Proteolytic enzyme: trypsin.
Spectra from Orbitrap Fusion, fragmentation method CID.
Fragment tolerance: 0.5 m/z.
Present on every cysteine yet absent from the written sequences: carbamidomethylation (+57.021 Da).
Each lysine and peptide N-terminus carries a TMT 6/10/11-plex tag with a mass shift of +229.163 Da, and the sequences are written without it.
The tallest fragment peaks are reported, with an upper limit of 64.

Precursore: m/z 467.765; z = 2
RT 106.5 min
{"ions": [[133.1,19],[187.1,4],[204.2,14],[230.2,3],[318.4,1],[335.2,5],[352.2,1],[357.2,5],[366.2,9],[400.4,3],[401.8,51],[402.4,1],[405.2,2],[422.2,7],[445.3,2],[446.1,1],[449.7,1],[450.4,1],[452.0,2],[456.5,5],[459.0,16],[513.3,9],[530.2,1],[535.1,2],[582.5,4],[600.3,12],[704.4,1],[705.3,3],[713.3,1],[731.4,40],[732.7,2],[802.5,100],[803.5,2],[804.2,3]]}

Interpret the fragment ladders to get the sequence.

Precursor m/z 467.765, charge 2+, neutral mass 933.515 Da.

y series | from C-terminus | start H2O + H+ (19.018):
y1 133.1: +114.1 = N
y2 204.2: +71.1 = A
y3 335.2: +131.0 = M
y4 422.2: +87.0 = S
Spacing between the final y ion and MH+: 512.3 = a gap that may be P + W, after taking off the terminal +229.16 (this step gives no order)

b fragments, read from the N-terminus, starting with one proton (1.007):
b2 400.4: +399.4 = a gap that may be A + V, or G + L/I, after taking off the terminal +229.16 (this step gives no order)
b3 513.3: +112.9 = L/I
b4 600.3: +87.0 = S
b5 731.4: +131.1 = M
b6 802.5: +71.1 = A
Remainder from the last b ion to MH+ minus water: 114.0 = N

These steps get as far as (399.4 Da)LSMAN, leaving the gaps open. Mass does not tell L from I, so L stands for either.

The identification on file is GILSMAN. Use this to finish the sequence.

(tmt)-GI weighs 399.268, for the gap of 399.4.
Peptide mass: 933.516 Da (calculated).

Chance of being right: 95%
What each peak is: 133.1 is y(1); 187.1 is y(2)-NH3; 204.2 is y(2); 335.2 is y(3); 400.4 is b(2); 422.2 is y(4); 459.0 is precursor-H2O++; 513.3 is b(3); 582.5 is b(4)-H2O; 600.3 is b(4); 731.4 is b(5); 802.5 is b(6); 803.5 is b(6) 13C